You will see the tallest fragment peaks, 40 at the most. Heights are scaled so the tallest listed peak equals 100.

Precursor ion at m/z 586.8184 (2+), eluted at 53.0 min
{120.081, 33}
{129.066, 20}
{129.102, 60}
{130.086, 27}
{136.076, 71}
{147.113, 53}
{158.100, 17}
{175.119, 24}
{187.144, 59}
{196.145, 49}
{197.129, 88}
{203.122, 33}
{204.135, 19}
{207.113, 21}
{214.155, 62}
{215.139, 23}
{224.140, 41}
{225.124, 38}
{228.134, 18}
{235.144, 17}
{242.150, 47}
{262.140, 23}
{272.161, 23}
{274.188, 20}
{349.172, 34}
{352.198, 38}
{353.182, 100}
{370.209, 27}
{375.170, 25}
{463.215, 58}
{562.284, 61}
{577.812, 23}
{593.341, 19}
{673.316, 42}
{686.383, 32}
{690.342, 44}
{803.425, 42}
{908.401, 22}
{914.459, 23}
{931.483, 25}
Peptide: QLQIQVNSDK
Confidence in the match: 99%
Chemical formula: C49H85N15O18
Calculated monoisotopic mass: 1171.6197 Da
Cleavages seen: 8 of 9
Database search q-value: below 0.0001
Order not fixed by the main ion series: Q1-L2
Assigned peaks:
{120.081, 33} [none]
{129.066, 20} [none]
{129.102, 60} [y1-H2O]
{130.086, 27} [y1-NH3]
{136.076, 71} [none]
{147.113, 53} [y1]
{158.100, 17} [none]
{175.119, 24} [none]
{187.144, 59} [none]
{196.145, 49} [none]
{197.129, 88} [none]
{203.122, 33} [none]
{204.135, 19} [none]
{207.113, 21} [none]
{214.155, 62} [a2]
{215.139, 23} [none]
{224.140, 41} [b2-H2O]
{225.124, 38} [b2-NH3]
{228.134, 18} [QV internal]
{235.144, 17} [none]
{242.150, 47} [b2]
{262.140, 23} [y2]
{272.161, 23} [none]
{274.188, 20} [none]
{349.172, 34} [y3]
{352.198, 38} [b3-H2O]
{353.182, 100} [b3-NH3]
{370.209, 27} [b3]
{375.170, 25} [none]
{463.215, 58} [y4]
{562.284, 61} [y5]
{577.812, 23} [prec-H2O(2+)]
{593.341, 19} [b5-H2O]
{673.316, 42} [y6-NH3]
{686.383, 32} [none]
{690.342, 44} [y6]
{803.425, 42} [y7]
{908.401, 22} [none]
{914.459, 23} [y8-NH3]
{931.483, 25} [y8]

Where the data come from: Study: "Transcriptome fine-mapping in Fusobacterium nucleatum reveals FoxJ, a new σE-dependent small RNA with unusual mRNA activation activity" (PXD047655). The sample under study is from Fusobacterium nucleatum subsp. nucleatum ATCC 23726. Sample conditions: strain: ATCC 23726; material: cells; genome: NZ_CP028109.1. Peptides were generated by digestion with trypsin. Fragmentation was carried out by HCD, with Orbitrap Fusion as the instrument.